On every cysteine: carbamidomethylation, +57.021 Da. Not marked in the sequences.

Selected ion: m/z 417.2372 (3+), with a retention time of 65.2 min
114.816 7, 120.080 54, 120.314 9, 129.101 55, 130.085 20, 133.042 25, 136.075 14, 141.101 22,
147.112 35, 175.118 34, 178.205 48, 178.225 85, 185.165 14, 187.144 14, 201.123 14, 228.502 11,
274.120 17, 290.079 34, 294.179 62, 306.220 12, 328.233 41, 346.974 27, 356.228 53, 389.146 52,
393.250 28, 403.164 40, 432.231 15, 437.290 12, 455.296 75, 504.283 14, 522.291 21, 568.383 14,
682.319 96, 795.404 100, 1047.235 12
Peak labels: 147.112 -> y1 +K, 294.179 -> y2 +F, 393.250 -> y3 +V, 522.291 -> y4 +E, 682.319 -> y5 +C, 795.404 -> y6 +L, 504.283 -> y8++ +LV, 356.228 -> b2 +K[GG]L, 455.296 -> b3 +V, 568.383 -> b4 +L, 129.101 -> y1-H2O, 130.085 -> y1-NH3, 437.290 -> b3-H2O, 328.233 -> a2, 274.120 -> int(LC), 290.079 -> int(CE), 389.146 -> int(CEV), 403.164 -> int(LCE), 120.080 -> Imm-F, 133.042 -> Imm-C(cam)
Candidate peptides:
1) K[GG]LVLCEVFK (high)
Elemental formula: C57H96N14O15S | Cleavages seen: 8 of 8 | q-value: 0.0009 | Protein match: Glutamine synthetase (GLUL, P15104) | Position in protein: 95-103 | Order taken from the database: none

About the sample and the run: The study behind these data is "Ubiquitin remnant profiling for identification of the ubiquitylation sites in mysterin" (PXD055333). The sample material stems from Homo sapiens. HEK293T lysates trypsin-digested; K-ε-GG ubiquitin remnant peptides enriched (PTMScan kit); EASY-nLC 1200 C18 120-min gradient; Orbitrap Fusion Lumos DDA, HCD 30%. Recorded for this sample: strain: HEK293T; material: cells; genotype: mysterin RING finger and ATPase mutant (H4014N/K2426A/K2775A) overexpression; extract: K-ε-GG ubiquitin remnant peptide enrichment. For digestion, trypsin was used. Acquired on Orbitrap Fusion Lumos with HCD.